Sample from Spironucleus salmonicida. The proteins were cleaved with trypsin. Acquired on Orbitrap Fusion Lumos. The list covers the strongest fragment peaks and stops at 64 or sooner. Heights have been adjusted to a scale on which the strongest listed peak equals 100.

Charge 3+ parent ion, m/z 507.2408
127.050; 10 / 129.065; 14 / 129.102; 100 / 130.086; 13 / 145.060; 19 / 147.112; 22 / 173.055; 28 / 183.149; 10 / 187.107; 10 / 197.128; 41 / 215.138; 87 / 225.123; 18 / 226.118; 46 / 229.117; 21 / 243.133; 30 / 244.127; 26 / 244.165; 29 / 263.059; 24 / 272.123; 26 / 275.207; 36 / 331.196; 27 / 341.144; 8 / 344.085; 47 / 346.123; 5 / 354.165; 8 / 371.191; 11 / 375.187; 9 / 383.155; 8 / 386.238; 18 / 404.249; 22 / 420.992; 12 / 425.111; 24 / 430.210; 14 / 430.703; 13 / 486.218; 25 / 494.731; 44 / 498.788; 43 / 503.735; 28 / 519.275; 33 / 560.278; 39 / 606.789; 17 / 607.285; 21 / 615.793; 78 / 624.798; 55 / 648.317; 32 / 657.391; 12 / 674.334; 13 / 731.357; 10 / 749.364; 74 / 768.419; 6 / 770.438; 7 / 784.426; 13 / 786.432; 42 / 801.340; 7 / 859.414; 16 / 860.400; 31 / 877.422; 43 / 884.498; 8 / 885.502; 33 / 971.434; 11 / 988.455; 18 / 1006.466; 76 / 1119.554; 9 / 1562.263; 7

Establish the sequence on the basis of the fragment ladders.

With a charge of 3+, the precursor at m/z 507.2408 amounts to 1518.701 Da as a neutral molecule.

The y-ion series, read from the C-terminus, with a start of 19.018 (water plus a proton):
y1 147.112: +128.094 = K
y2 275.207: +128.095 = K
y3 404.249: +129.042 = E
y4 519.275: +115.026 = D
y5 648.317: +129.042 = E
y6 749.364: +101.047 = T
y7 877.422: +128.058 = Q
y8 1006.466: +129.044 = E
y9 1119.554: +113.088 = L/I
Final y -> MH+: 400.15 = a stretch of undetermined residues

b ladder as read from the N-terminus, with a proton (1.007) as the base:
b2 173.055: +172.048 = a mass that would fit D + G
b3 272.123: +99.068 = V

b 272.123 plus y 1119.554 differs from the neutral mass plus two protons by 129.04 = E

Sequence with mass gaps: [gap 172.048]VELEQTEDEKK. L is written for L/I.

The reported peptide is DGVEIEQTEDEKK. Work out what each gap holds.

The gap of 172.048 is DG, calculated 172.048.
Whole peptide: calculated 1518.705 Da, measured 1518.701.

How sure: very strong
What each peak is:
- y1-H2O, 129.102
- y1-NH3, 130.086
- a2, 145.060
- y1, 147.112
- b2, 173.055
- internal-EI-CO, 215.138
- internal-EI-H2O, 225.123
- internal-VE, 229.117
- internal-EI, 243.133
- a3, 244.127
- b3, 272.123
- y2, 275.207
- internal-TED, 346.123
- internal-IEQ, 371.191
- y6^2+, 375.187
- b4-H2O, 383.155
- y3-H2O, 386.238
- y3, 404.249
- y7-H2O^2+, 430.210
- y7-NH3^2+, 430.703
- y8-H2O^2+, 494.731
- y8^2+, 503.735
- y4, 519.275
- y9^2+, 560.278
- y10-H2O^2+, 615.793
- y10^2+, 624.798
- y5, 648.317
- y11^2+, 674.334
- y6-H2O, 731.357
- y6, 749.364
- y7-H2O, 859.414
- y7-NH3, 860.400
- y7, 877.422
- y8-H2O, 988.455
- y8, 1006.466
- y9, 1119.554